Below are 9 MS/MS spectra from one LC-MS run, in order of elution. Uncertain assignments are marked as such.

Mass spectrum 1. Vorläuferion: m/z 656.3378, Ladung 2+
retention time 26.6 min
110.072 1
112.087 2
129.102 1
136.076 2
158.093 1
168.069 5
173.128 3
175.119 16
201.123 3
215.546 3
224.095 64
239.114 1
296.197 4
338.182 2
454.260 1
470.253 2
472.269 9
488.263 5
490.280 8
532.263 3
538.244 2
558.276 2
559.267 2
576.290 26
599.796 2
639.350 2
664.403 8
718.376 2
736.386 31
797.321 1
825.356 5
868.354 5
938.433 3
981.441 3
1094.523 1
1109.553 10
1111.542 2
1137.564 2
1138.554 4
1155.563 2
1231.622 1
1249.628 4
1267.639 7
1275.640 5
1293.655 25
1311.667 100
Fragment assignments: 175.119: y1 +R; 338.182: y2 +Y; 576.290: y4 +HT; 1111.542: y9; 599.796: y10++ +S; 201.123: b2 +LS; 736.386: b7; 1137.564: b10 +HTY; 158.093: y1-NH3; 558.276: y4-H2O; 559.267: y4-NH3; 797.321: y6-NH3; 868.354: y7-NH3; 981.441: y8-NH3; 1094.523: y9-NH3; 296.197: b3-H2O; 718.376: b7-H2O; 173.128: a2; 1311.667: prec; 110.072: imm. H; 112.087: imm. R-NH3; 136.076: imm. Y
Top candidate: LSIIATDHTYR + a sodium ion in place of a proton (+21.982 Da) (site open)
Assignment confidence: 90%

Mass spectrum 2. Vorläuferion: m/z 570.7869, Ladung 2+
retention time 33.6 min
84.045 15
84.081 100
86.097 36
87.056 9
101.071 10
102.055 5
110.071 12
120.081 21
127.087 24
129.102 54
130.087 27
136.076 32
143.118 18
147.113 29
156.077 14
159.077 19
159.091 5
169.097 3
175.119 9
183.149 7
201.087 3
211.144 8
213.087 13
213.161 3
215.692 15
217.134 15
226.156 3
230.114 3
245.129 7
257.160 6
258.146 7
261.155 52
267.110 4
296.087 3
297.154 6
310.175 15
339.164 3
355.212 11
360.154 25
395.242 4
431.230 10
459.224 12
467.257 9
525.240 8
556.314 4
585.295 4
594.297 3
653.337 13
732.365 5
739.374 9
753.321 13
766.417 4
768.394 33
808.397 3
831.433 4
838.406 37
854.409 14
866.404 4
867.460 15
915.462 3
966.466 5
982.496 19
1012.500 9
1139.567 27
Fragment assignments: none made
Top candidate: not identified

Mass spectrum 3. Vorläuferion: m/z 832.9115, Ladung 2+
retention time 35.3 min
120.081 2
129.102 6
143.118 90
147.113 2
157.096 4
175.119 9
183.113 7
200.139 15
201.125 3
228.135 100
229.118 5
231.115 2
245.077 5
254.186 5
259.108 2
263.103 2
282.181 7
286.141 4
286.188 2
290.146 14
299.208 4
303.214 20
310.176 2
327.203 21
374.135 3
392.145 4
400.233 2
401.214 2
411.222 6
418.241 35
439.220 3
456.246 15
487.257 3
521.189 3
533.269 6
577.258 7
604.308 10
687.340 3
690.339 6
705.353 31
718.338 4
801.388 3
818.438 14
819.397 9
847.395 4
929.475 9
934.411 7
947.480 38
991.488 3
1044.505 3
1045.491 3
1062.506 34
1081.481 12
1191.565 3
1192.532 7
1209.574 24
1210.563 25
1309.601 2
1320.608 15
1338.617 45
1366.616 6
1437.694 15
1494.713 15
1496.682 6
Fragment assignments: 147.113: y1 +K; 303.214: y2 +R; 418.241: y3 +D; 533.269: y4 +D; 604.308: y5 +A; 705.353: y6 +T; 818.438: y7 +I; 947.480: y8 +E; 1062.506: y9 +D; 1209.574: y10 +F; 1338.617: y11 +E; 1437.694: y12 +V; 1494.713: y13 +G; 228.135: b2 +[Carbamidomethyl]-LG; 327.203: b3 +V; 456.246: b4 +E; 718.338: b6 +FD; 129.102: y1-H2O; 286.188: y2-NH3; 400.233: y3-H2O; 401.214: y3-NH3; 687.340: y6-H2O; 929.475: y8-H2O; 1044.505: y9-H2O; 1191.565: y10-H2O; 1320.608: y11-H2O; 143.118: a1; 200.139: a2; 299.208: a3; 157.096: internal-GV; 201.125: internal-VE-CO; 229.118: internal-VE; 245.077: internal-DE; 263.103: internal-FD; 286.141: internal-GVE; 374.135: internal-EFD-H2O; 392.145: internal-EFD; 521.189: internal-EFDE; 120.081: imm. F
Top candidate: [Carbamidomethyl]-LGVEFDEITADDRK
Assignment confidence: 90%
Monoisotopic mass: 1663.8053 Da

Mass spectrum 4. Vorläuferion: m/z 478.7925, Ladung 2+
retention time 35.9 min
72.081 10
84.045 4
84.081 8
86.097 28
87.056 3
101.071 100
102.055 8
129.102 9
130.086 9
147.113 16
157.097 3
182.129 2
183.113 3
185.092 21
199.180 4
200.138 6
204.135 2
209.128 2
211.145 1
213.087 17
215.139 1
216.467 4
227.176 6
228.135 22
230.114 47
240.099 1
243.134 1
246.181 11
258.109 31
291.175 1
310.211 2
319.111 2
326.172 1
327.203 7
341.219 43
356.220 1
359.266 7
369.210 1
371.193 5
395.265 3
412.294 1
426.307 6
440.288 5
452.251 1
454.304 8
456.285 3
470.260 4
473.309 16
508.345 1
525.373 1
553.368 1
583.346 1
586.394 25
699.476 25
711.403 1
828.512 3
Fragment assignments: 147.113: y1 +K; 246.181: y2 +V; 359.266: y3 +L; 473.309: y4 +N; 586.394: y5 +L; 699.476: y6 +I; 828.512: y7 +E; 258.109: b2 +[Carbamidomethyl]-AE; 371.193: b3 +I; 711.403: b6 +LNL; 129.102: y1-H2O; 130.086: y1-NH3; 456.285: y4-NH3; 240.099: b2-H2O; 101.071: a1; 230.114: a2; 199.180: internal-IL-CO; 200.138: internal-LN-CO; 215.139: internal-EI-CO; 227.176: internal-IL; 228.135: internal-LN; 243.134: internal-EI; 327.203: internal-NLV; 341.219: internal-ILN; 356.220: internal-EIL; 440.288: internal-LNLV; 454.304: internal-ILNL; 470.260: internal-EILN; 72.081: imm. V; 84.045: imm. E-H2O; 84.081: imm. K-NH3; 86.097: imm. L/I; 87.056: imm. N; 102.055: imm. E
Top candidate: [Carbamidomethyl]-AEILNLVK
Assignment confidence: 85%
Monoisotopic mass: 955.5702 Da

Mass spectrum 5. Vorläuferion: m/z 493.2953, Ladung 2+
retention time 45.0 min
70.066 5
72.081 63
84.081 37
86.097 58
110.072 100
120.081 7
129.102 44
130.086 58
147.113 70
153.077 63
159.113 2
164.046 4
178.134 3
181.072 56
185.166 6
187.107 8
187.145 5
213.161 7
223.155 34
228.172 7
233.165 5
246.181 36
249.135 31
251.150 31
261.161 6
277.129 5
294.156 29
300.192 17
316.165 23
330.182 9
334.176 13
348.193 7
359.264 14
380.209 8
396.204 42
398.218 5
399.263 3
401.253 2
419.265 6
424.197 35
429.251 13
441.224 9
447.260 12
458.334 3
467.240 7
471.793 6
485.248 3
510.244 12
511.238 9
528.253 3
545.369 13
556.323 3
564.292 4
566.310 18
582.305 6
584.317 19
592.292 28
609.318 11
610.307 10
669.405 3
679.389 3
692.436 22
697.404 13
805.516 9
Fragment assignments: 147.113: y1 +K; 246.181: y2 +V; 359.264: y3 +L; 458.334: y4 +V; 545.369: y5 +S; 692.436: y6 +F; 805.516: y7 +L; 181.072: b1 +[Carbamyl]-H; 294.156: b2 +L; 441.224: b3 +F; 528.253: b4 +S; 129.102: y1-H2O; 130.086: y1-NH3; 228.172: y2-H2O; 510.244: b4-H2O; 609.318: b5-H2O; 153.077: a1; 159.113: internal-SV-CO; 185.166: internal-VL-CO; 187.107: internal-SV; 213.161: internal-VL; 233.165: internal-LF-CO; 261.161: internal-LF; 300.192: internal-SVL; 316.165: internal-FSV-H2O; 330.182: internal-LFS-H2O; 334.176: internal-FSV; 348.193: internal-LFS; 399.263: internal-SVLV; 447.260: internal-LFSV; 72.081: imm. V; 84.081: imm. K-NH3; 86.097: imm. L/I; 110.072: imm. H; 120.081: imm. F
Top candidate: [Carbamyl]-HLFSVLVK
Assignment confidence: 90%
Monoisotopic mass: 984.5757 Da

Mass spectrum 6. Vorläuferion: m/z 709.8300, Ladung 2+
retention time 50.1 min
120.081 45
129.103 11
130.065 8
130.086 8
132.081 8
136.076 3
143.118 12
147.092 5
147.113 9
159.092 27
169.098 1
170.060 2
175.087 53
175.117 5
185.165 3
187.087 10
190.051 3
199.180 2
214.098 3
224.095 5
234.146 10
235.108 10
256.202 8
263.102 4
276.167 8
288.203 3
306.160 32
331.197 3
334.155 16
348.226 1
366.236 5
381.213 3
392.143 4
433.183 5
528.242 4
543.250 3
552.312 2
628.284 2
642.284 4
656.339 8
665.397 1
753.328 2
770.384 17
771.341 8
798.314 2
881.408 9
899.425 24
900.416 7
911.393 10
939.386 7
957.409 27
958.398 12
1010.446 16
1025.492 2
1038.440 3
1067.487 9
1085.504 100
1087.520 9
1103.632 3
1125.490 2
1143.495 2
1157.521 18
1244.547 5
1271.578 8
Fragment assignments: none made
Top candidate: unknown

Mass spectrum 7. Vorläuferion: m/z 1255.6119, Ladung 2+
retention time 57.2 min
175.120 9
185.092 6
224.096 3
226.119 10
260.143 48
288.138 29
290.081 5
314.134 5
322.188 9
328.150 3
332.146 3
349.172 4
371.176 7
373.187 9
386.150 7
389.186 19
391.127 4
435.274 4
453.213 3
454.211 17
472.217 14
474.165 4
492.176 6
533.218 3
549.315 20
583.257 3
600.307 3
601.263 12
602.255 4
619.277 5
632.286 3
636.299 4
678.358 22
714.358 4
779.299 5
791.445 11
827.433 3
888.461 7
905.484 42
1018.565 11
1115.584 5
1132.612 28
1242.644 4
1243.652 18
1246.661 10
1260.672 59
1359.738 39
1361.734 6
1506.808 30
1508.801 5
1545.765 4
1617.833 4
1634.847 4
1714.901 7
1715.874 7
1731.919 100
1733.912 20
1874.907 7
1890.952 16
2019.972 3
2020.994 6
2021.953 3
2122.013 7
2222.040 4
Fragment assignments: 175.120: y1 +R; 322.188: y2 +F; 435.274: y3 +L; 549.315: y4 +N; 678.358: y5 +E; 791.445: y6 +I; 905.484: y7 +N; 1018.565: y8 +I; 1132.612: y9 +N; 1260.672: y10 +Q; 1359.738: y11 +V; 1506.808: y12 +F; 1731.919: y14 +PQ; 2020.994: y16 +EC[Carbamidomethyl]; 288.138: b2 +[Carbamidomethyl]-MV; 389.186: b3 +T; 619.277: b5 +TE; 888.461: y7-NH3; 1115.584: y9-NH3; 1243.652: y10-NH3; 1617.833: y13-NH3; 1714.901: y14-NH3; 371.176: b3-H2O; 601.263: b5-H2O; 260.143: a2; 226.119: internal-PQ; 290.081: internal-EC[Carbamidomethyl]; 314.134: internal-TTE-H2O; 332.146: internal-TTE; 373.187: internal-PQF; 386.150: internal-C[Carbamidomethyl]PQ; 391.127: internal-TEC[Carbamidomethyl]; 492.176: internal-TTEC[Carbamidomethyl]; 533.218: internal-C[Carbamidomethyl]PQF; 714.358: internal-PQFVQN
Top candidate: [Carbamidomethyl]-MVTTEC[Carbamidomethyl]PQFVQNINIENLFR
Assignment confidence: 70%

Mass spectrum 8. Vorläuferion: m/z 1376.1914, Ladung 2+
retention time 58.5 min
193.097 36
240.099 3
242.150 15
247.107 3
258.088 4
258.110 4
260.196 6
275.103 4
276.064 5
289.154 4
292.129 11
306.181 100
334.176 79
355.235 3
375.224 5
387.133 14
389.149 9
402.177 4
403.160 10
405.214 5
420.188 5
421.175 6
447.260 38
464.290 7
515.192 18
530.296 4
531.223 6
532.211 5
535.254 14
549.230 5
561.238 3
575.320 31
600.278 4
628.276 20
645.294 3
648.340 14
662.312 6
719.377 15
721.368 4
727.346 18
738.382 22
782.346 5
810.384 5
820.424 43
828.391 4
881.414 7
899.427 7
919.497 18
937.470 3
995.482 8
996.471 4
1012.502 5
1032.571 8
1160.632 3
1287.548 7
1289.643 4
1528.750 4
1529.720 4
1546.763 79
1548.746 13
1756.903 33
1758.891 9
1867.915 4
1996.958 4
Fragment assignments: 260.196: y2 +IK; 375.224: y3 +D; 535.254: y4 +C[Carbamidomethyl]; 648.340: y5 +L; 719.377: y6 +A; 820.424: y7 +T; 919.497: y8 +V; 1032.571: y9 +L; 1160.632: y10 +Q; 1546.763: y13 +PC[Carbamidomethyl]E; 1756.903: y15 +PI; 334.176: b2 +[Carbamidomethyl]-YL; 447.260: b3 +L; 575.320: b4 +Q; 738.382: b5 +Y; 995.482: b7 +QE; 1528.750: y13-H2O; 1529.720: y13-NH3; 1867.915: y16-H2O; 1996.958: y17-NH3; 193.097: a1; 306.181: a2; 240.099: internal-QE-H2O; 242.150: internal-LQ; 258.110: internal-QE; 276.064: internal-C[Carbamidomethyl]D; 292.129: internal-QY; 355.235: internal-LLQ; 387.133: internal-PC[Carbamidomethyl]E; 389.149: internal-LC[Carbamidomethyl]D; 403.160: internal-YQE-H2O; 405.214: internal-LQY; 420.188: internal-QYQ; 421.175: internal-YQE; 515.192: internal-PC[Carbamidomethyl]EQ; 531.223: internal-C[Carbamidomethyl]EQL; 549.230: internal-QYQE; 628.276: internal-PC[Carbamidomethyl]EQL; 727.346: internal-PC[Carbamidomethyl]EQLV
Top candidate: [Carbamidomethyl]-YLLQYQEPIPC[Carbamidomethyl]EQLVTALC[Carbamidomethyl]DIK
Assignment confidence: 75%

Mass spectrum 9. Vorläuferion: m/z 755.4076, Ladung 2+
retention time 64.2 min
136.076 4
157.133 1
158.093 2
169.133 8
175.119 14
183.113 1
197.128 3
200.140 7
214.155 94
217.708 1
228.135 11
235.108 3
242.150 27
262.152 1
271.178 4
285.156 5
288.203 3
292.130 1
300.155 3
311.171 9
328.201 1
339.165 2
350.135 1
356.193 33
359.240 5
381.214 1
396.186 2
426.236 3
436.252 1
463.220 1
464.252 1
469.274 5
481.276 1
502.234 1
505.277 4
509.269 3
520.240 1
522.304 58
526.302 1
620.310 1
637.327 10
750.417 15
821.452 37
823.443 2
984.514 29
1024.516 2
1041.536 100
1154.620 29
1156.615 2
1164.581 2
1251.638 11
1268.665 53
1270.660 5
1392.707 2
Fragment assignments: 175.119: y1 +R; 288.203: y2 +L; 359.240: y3 +A; 522.304: y4 +Y; 637.327: y5 +D; 750.417: y6 +L; 821.452: y7 +A; 984.514: y8 +Y; 1041.536: y9 +G; 1154.620: y10 +L; 1268.665: y11 +N; 242.150: b2 +[Carbamidomethyl]-AL; 356.193: b3 +N; 469.274: b4 +L; 526.302: b5 +G; 158.093: y1-NH3; 271.178: y2-NH3; 505.277: y4-NH3; 620.310: y5-NH3; 1024.516: y9-NH3; 1251.638: y11-NH3; 339.165: b3-NH3; 509.269: b5-NH3; 214.155: a2; 328.201: a3; 200.140: internal-LN-CO; 228.135: internal-LN; 235.108: internal-YA; 285.156: internal-NLG; 292.130: internal-GYA; 300.155: internal-ALD; 350.135: internal-DYA; 463.220: internal-YALD; 136.076: imm. Y
Top candidate: [Carbamidomethyl]-ALNLGYALDYALR
Assignment confidence: 60%

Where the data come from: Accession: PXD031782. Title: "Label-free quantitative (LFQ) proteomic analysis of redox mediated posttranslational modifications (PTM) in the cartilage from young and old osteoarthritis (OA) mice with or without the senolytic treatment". Sample from Mus musculus. The study asks whether intra-articular senolytic treatment (UBX0101, a p53/MDM2 interaction inhibitor) changes oxidative post-translational modifications (advanced glycation and lipoxidation end products) and protein abundance in knee joint cartilage of young and aged mice with surgically induced osteoarthritis. Young (10 week) and aged (19 month) male mice received anterior cruciate ligament transection and then vehicle or UBX0101 injections, and cartilage proteins were analysed by label-free proteomics. For digestion, trypsin was used. Acquisition instrument: Q Exactive HF.